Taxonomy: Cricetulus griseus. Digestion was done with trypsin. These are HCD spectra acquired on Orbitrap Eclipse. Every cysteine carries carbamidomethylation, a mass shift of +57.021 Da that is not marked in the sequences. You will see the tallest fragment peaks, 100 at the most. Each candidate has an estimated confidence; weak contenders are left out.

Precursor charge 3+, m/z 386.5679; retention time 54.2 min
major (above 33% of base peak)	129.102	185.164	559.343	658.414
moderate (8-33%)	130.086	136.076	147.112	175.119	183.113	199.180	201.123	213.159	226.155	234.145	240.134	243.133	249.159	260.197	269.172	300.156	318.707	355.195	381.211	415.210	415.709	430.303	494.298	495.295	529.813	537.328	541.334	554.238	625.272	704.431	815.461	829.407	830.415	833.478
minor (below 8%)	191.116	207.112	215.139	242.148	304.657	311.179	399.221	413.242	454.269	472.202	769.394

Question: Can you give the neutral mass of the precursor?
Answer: 1156.682 Da. Working: subtract the proton mass 1.00728 from the m/z, then multiply by 3.

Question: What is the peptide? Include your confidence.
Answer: VPKEPIIFSK [firm]

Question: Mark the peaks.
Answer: 129.102 (y1-H2O) | 130.086 (y1-NH3) | 147.112 (y1) | 234.145 (y2) | 381.211 (y3) | 454.269 (b4) | 494.298 (y4) | 529.813 (y9^2+) | 704.431 (y6) | 815.461 (y7-H2O) | 833.478 (y7)

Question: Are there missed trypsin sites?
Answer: 1; cleavage was missed after K3.

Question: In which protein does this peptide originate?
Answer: Fumarylacetoacetate hydrolase domain-containing protein 2A isoform X1 (Fahd2a, A0A9J7H4Y1), residues 126 to 135 (shared; other genes: 1).

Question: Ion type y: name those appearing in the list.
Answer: y1, y2, y3, y4, y6, y7 and y9.